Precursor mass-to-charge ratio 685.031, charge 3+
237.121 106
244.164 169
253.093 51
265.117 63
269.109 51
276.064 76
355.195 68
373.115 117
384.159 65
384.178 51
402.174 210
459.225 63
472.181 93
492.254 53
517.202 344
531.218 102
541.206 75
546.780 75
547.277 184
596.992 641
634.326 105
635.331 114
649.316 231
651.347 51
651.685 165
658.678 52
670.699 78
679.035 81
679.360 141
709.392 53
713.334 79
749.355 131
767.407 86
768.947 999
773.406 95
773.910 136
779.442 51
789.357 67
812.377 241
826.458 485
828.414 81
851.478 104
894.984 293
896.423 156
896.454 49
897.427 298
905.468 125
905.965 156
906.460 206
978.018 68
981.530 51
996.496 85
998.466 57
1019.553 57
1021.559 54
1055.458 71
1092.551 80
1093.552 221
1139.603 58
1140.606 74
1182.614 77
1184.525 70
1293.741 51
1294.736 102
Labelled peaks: 244.164 is y2, 634.326 is y5, 768.947 is y14^2+, 826.458 is y15^2+, 894.984 is y16^2+, 596.992 is y16^3+, 651.347 is y17^3+, 265.117 is b2, 402.174 is b3, 517.202 is b4, 767.407 is b14^2+, 905.468 is b16^2+, 355.195 is y3-H2O, 384.159 is b3-H2O, 896.454 is b16-H2O^2+, 237.121 is a2, 679.035 is precursor-H2O^3+, 679.360 is precursor-NH3^3+, 905.965 is b16^2+ isotope, 906.460 is b16^2+ 2nd isotope
Best hit: TYHDPVLRPGILGNFEPK
Confidence: 0.90
Elemental formula: C95H145N25O26
Source protein: N-acetylgalactosaminyltransferase 7 (GALNT7, Q86SF2)
Residues: 121-138
Taxon: Homo sapiens
Order not fixed by the main ion series: P5-G13, F15-E16, P17-K18

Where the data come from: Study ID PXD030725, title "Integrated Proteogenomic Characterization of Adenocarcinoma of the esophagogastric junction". The sample material stems from Homo sapiens. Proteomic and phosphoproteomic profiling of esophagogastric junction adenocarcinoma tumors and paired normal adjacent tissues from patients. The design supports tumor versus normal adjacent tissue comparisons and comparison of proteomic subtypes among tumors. Conditions of this sample: material: esophagogastric junction tissue. The protease used was trypsin. The instrument was autoflex.